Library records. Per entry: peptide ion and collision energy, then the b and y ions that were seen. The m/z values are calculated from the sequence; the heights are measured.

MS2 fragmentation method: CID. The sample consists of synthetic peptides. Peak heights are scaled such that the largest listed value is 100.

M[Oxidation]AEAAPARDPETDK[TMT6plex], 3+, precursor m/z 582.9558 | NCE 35
[629.335] 100 = y(9)++
[700.373] 61 = y(11)++
[764.894] 31 = y(12)++
[664.854] 22 = y(10)++
[490.197] 20 = b(5)
[348.122] 11 = b(3)
[219.080] 9 = b(2)
[491.303] 9 = y(2)
[419.159] 7 = b(4)
[376.276] 6 = y(1)
[409.727] 6 = y(5)++
[545.291] 4 = y(7)++
[592.350] 4 = y(3)
[686.296] 4 = b(13)++
[800.412] 4 = y(13)++
[465.211] 2 = b(9)++
[513.737] 2 = b(10)++
[628.782] 2 = b(12)++
[818.446] 2 = y(5)

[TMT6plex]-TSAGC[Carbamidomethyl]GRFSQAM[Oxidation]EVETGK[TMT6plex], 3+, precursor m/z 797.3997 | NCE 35
[534.345] 100 = y(3)
[663.387] 100 = y(4)
[762.456] 100 = y(5)
[928.927] 100 = b(15)++
[433.297] 50 = y(2)
[864.406] 50 = b(14)++
[1030.491] 50 = y(17)++

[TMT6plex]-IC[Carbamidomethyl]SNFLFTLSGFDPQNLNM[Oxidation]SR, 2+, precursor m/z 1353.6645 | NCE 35
[1731.861] 100 = b(13)
[975.468] 76 = y(8)
[1325.713] 19 = b(9)
[1111.581] 11 = b(7)
[1412.745] 9 = b(10)
[964.512] 7 = b(6)
[1212.628] 7 = b(8)
[851.428] 6 = b(5)
[1090.495] 6 = y(9)
[1381.616] 6 = y(12)
[1616.834] 6 = b(12)
[1294.584] 4 = y(11)
[1469.766] 4 = b(11)
[1494.701] 4 = y(13)
[1595.748] 4 = y(14)
[1855.901] 4 = y(16)
[704.360] 2 = b(4)
[1102.526] 2 = y(19)++
[1237.563] 2 = y(10)
[1742.817] 2 = y(15)

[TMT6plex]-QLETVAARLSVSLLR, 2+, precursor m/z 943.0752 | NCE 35
[856.019] 100 = b(14)++
[1711.031] 88 = b(14)
[600.355] 71 = b(3)
[799.477] 71 = b(13)++
[643.401] 65 = y(12)++
[787.504] 59 = y(7)
[1285.795] 53 = y(12)
[471.313] 47 = b(2)
[358.229] 41 = b(1)
[701.403] 41 = b(4)
[871.509] 41 = b(6)
[764.464] 35 = y(14)++
[800.472] 35 = b(5)
[699.419] 29 = b(11)++
[707.922] 29 = y(13)++
[742.935] 29 = b(12)++
[1397.831] 29 = b(11)
[543.343] 18 = y(10)++
[587.388] 18 = y(5)
[674.420] 18 = y(6)
[1098.647] 18 = b(8)
[1298.763] 18 = b(10)
[472.306] 12 = y(8)++
[488.319] 12 = y(4)
[606.369] 12 = b(9)++
[1014.642] 12 = y(9)
[1085.679] 12 = y(10)
[1184.747] 12 = y(11)
[1484.863] 12 = b(12)
[1527.922] 12 = y(14)
[1597.948] 12 = b(13)
[401.287] 6 = y(3)
[592.877] 6 = y(11)++
[1414.838] 6 = y(13)

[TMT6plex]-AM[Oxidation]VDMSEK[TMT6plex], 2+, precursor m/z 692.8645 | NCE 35
[723.391] 100 = y(4)
[662.338] 83 = b(4)
[376.276] 33 = y(1)
[838.418] 17 = y(5)
[1009.453] 17 = b(7)

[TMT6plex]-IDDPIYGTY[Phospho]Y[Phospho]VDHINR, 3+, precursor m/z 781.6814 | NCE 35
[573.308] 100 = b(3)
[753.400] 77 = y(6)
[885.868] 55 = y(13)++
[699.268] 51 = y(10)++
[946.508] 47 = b(6)
[670.361] 45 = b(4)
[458.281] 33 = b(2)
[539.305] 32 = y(4)
[620.233] 23 = y(8)++
[1084.963] 23 = b(15)++
[971.399] 22 = b(13)++
[654.332] 20 = y(5)
[1003.530] 19 = b(7)
[377.204] 15 = y(6)++
[402.246] 13 = y(3)
[343.254] 12 = b(1)
[996.430] 12 = y(7)
[1000.895] 12 = y(15)++
[1239.459] 12 = y(8)
[837.342] 11 = y(12)++
[943.382] 9 = y(14)++
[1397.529] 8 = y(10)
[289.162] 7 = y(2)
[270.156] 6 = y(4)++
[783.445] 6 = b(5)
[1027.941] 6 = b(14)++
[1104.578] 6 = b(8)
[498.719] 5 = y(7)++
[327.670] 4 = y(5)++
[1340.507] 3 = y(9)
[1347.607] 3 = b(9)
[1560.592] 2 = y(11)
[1804.732] 2 = b(12)

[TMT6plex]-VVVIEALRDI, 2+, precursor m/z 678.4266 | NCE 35
[769.502] 100 = b(5)
[1027.615] 98 = y(9)
[612.879] 95 = b(9)++
[555.366] 90 = b(8)++
[587.351] 84 = y(5)
[928.546] 53 = y(8)
[329.239] 52 = b(1)
[527.375] 51 = b(3)
[840.539] 51 = b(6)
[428.307] 48 = b(2)
[829.478] 39 = y(7)
[640.460] 38 = b(4)
[716.394] 21 = y(6)
[953.623] 18 = b(7)
[516.314] 6 = y(4)
[403.230] 4 = y(3)
[358.701] 3 = y(6)++
[247.129] 1 = y(2)
[1109.724] 1 = b(8)

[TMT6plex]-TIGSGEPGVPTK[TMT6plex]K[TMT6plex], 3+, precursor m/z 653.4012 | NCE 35
[592.892] 100 = y(7)++
[466.321] 80 = y(4)++
[774.419] 59 = b(6)
[931.634] 46 = y(4)
[1027.562] 25 = b(9)
[814.493] 24 = y(12)++
[928.494] 15 = b(8)
[757.951] 12 = y(11)++
[376.276] 10 = y(1)
[444.302] 9 = b(2)
[791.964] 9 = b(12)++
[331.218] 8 = b(1)
[685.924] 6 = y(9)++
[588.355] 5 = b(4)
[645.377] 5 = b(5)
[1184.777] 5 = y(7)
[515.855] 4 = y(5)++
[501.323] 3 = b(3)
[729.440] 3 = y(10)++
[367.270] 2 = y(2)++
[417.794] 2 = y(3)++
[544.366] 2 = y(6)++
[733.534] 2 = y(2)
[834.581] 2 = y(3)
[1030.703] 2 = y(5)
[1087.724] 1 = y(6)

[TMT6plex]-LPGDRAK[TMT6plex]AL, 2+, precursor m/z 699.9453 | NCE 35
[1056.636] 100 = y(8)
[612.355] 75 = b(4)
[787.535] 65 = y(5)
[343.254] 52 = b(1)
[528.822] 38 = y(8)++
[634.398] 34 = b(8)++
[394.271] 29 = y(5)++
[598.879] 22 = b(7)++
[631.434] 11 = y(4)
[316.221] 5 = y(4)++
[560.397] 5 = y(3)
[768.457] 3 = b(5)
[497.328] 2 = b(3)
[839.494] 2 = b(6)
[902.562] 2 = y(6)
[959.584] 2 = y(7)
[384.732] 1 = b(5)++

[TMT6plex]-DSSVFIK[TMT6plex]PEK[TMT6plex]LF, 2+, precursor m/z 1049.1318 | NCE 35
[877.037] 100 = y(11)++
[862.524] 96 = y(5)
[1235.740] 66 = b(7)
[910.050] 63 = b(10)++
[1219.781] 51 = y(6)
[966.592] 45 = b(11)++
[765.471] 42 = y(4)
[878.482] 35 = b(6)
[618.330] 29 = b(4)
[1479.934] 23 = y(8)
[1332.865] 17 = y(7)
[636.428] 16 = y(3)
[519.261] 13 = b(3)
[740.471] 13 = y(8)++
[1461.835] 11 = b(9)
[1753.066] 9 = y(11)
[345.197] 8 = b(1)
[610.394] 7 = y(6)++
[731.421] 7 = b(9)++
[666.900] 5 = b(8)++
[790.005] 5 = y(9)++
[833.521] 5 = y(10)++
[432.229] 4 = b(2)
[1579.002] 4 = y(9)
[1666.034] 3 = y(10)

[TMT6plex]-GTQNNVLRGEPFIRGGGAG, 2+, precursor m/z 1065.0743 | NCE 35
[831.447] 100 = y(9)
[1298.701] 67 = b(10)
[1017.511] 26 = y(11)
[744.384] 17 = b(5)
[843.452] 16 = b(6)
[956.536] 14 = b(7)
[1027.558] 13 = b(18)++
[906.508] 12 = b(14)++
[1112.637] 11 = b(8)
[828.457] 9 = b(13)++
[771.915] 8 = b(12)++
[630.341] 7 = b(4)
[649.854] 6 = b(10)++
[871.458] 6 = y(17)++
[1169.659] 6 = b(9)
[992.040] 5 = b(17)++
[750.408] 4 = y(15)++
[807.429] 4 = y(16)++
[921.982] 4 = y(18)++
[960.490] 4 = y(10)
[474.242] 3 = y(6)
[516.298] 3 = b(3)
[698.381] 3 = b(11)++
[734.394] 3 = y(8)
[935.018] 3 = b(15)++
[963.529] 3 = b(16)++
[1542.823] 3 = b(12)
[1655.907] 3 = b(13)
[388.239] 2 = b(2)
[585.333] 2 = b(9)++
[587.326] 2 = y(7)
[1173.612] 2 = y(12)
[1286.696] 2 = y(13)
[1385.765] 2 = y(14)
[1499.808] 2 = y(15)
[693.386] 1 = y(14)++
[1613.851] 1 = y(16)

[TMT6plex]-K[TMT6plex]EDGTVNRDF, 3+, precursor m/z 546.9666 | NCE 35
[416.252] 100 = b(3)++
[808.395] 34 = y(7)
[601.843] 12 = b(7)++
[495.287] 9 = b(5)++
[358.739] 8 = b(2)++
[444.763] 6 = b(4)++
[526.736] 5 = y(9)++
[923.422] 3 = y(8)
[294.218] 2 = b(1)++
[437.214] 2 = y(3)
[650.326] 2 = y(5)
[281.113] 1 = y(2)
[462.215] 1 = y(8)++
[587.428] 1 = b(1)
[737.407] 1 = b(9)++
[751.373] 1 = y(6)

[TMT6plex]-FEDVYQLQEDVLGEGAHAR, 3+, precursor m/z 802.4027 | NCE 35
[697.338] 100 = y(7)
[1011.498] 68 = b(6)
[720.377] 59 = b(4)
[1124.583] 44 = b(7)
[810.422] 41 = y(8)
[883.440] 38 = b(5)
[697.855] 31 = y(13)++
[511.274] 27 = y(5)
[1024.517] 22 = y(10)
[1153.560] 21 = y(11)
[640.316] 16 = y(6)
[909.490] 14 = y(9)
[1080.526] 14 = b(17)++
[621.308] 13 = b(3)
[1116.045] 12 = b(18)++
[506.281] 11 = b(2)
[1252.641] 9 = b(8)
[1281.618] 8 = y(12)
[383.215] 6 = y(3)
[641.313] 6 = y(12)++
[892.950] 6 = y(16)++
[454.252] 5 = y(4)
[455.249] 5 = y(9)++
[1496.711] 5 = b(10)
[405.714] 4 = y(8)++
[512.762] 4 = y(10)++
[761.884] 4 = y(14)++
[349.172] 3 = y(7)++
[577.283] 3 = y(11)++
[1394.702] 3 = y(13)
[1595.779] 3 = b(11)
[246.156] 2 = y(2)
[843.416] 2 = y(15)++
[1381.684] 2 = b(9)
[377.239] 1 = b(1)
[1014.985] 1 = y(18)++

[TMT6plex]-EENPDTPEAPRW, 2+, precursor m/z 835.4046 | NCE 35
[814.378] 100 = b(5)
[856.431] 76 = y(7)
[529.288] 22 = y(4)
[602.298] 17 = b(3)
[1141.521] 17 = b(8)
[733.360] 16 = b(11)++
[488.255] 12 = b(2)
[1068.511] 12 = y(9)
[755.383] 11 = y(6)
[915.426] 10 = b(6)
[1182.554] 8 = y(10)
[1212.558] 7 = b(9)
[359.213] 5 = b(1)
[1311.596] 4 = y(11)
[458.251] 3 = y(3)
[658.331] 2 = y(5)
[699.351] 2 = b(4)
[971.458] 1 = y(8)